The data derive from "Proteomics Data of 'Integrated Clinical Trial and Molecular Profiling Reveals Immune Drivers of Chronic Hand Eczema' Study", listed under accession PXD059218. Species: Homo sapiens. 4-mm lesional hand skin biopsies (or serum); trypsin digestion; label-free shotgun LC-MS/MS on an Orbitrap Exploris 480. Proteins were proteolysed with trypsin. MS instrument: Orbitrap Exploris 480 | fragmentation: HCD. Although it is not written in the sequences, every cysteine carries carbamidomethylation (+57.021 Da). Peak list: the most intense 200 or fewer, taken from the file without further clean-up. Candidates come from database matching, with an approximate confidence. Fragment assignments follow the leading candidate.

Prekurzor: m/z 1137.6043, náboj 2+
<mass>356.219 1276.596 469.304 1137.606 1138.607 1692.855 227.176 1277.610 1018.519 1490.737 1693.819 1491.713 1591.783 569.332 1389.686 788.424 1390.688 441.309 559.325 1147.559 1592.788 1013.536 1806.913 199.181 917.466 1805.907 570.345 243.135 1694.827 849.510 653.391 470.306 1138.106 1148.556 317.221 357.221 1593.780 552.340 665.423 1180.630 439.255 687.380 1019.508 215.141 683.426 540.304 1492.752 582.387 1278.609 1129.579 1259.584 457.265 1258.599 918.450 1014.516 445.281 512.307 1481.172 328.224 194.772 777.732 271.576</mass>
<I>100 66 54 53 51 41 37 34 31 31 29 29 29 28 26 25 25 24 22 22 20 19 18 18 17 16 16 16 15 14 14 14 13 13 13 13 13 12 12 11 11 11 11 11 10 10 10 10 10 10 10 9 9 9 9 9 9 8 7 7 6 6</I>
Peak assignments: 317.221 y3 | 445.281 y4 | 559.325 y5 | 687.380 y6 | 788.424 y7 | 917.466 y8 | 1018.519 y9 | 1147.559 y10 | 1276.596 y11 | 1389.686 y12 | 1490.737 y13 | 1591.783 y14 | 1805.907 y16 | 227.176 b2 | 356.219 b3 | 469.304 b4 | 582.387 b5 | 683.426 b6 | 1258.599 y11-H2O | 1259.584 y11-NH3 | 665.423 b6-H2O | 199.181 a2 | 328.224 a3 | 441.309 a4 | 1137.606 p²⁺ | 215.141 int IT | 243.135 int LE | 457.265 int EIIT | 357.221 b3 iso1 | 470.306 b4 iso1 | 1138.106 p²⁺ iso1 | 1148.556 y10 iso1 | 1390.688 y12 iso1 | 1592.788 y14 iso1 | 1593.780 y14 iso2 | 1806.913 y16 iso1
Ranked matches:
  LLEIITTTIEETETQNQGIK | firm
Modified residues: none
Formula: C98H168N24O37
Precursor error: -2.7 ppm
Matched intensity: 66%
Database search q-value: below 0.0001
Protein match: Epiplakin (EPPK1, P58107)
Protein positions: 1827-1846
Order not fixed by the main ion series: G18-K20